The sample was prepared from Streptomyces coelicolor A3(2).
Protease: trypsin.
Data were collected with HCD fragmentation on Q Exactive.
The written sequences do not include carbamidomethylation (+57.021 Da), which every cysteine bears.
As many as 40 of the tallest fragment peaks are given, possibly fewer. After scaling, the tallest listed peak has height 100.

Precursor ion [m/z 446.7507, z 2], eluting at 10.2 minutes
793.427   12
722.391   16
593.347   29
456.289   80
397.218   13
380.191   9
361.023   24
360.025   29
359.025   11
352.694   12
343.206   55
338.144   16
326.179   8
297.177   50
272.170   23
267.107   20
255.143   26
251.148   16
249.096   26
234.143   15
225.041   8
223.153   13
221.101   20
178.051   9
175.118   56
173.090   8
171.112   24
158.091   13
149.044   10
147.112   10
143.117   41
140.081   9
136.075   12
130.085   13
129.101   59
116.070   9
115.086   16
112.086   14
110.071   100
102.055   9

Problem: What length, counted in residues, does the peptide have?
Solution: The peptide has 8 residues.

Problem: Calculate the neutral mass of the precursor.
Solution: 891.487 Da, the result of (m/z minus 1.00728) times 2.

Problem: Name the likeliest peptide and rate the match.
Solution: VAEHLAPR
Reliability: 0.99

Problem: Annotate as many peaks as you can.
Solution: 175.118 y1, 272.170 y2, 343.206 y3, 456.289 y4, 593.347 y5, 297.177 y5^2, 722.391 y6, 793.427 y7, 397.218 y7^2, 171.112 b2, 158.091 y1-NH3, 255.143 y2-NH3, 326.179 y3-NH3, 352.694 y6-H2O^2, 143.117 a2, 223.153 int. HL-CO, 249.096 int. EH-H2O, 251.148 int. HL, 267.107 int. EH, 338.144 int. AEH, 380.191 int. EHL, 102.055 imm E, 110.071 imm H, 112.086 imm R-NH3

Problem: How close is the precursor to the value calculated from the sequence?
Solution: The calculated m/z equals 446.7536; accordingly, the error equals -6.5 ppm.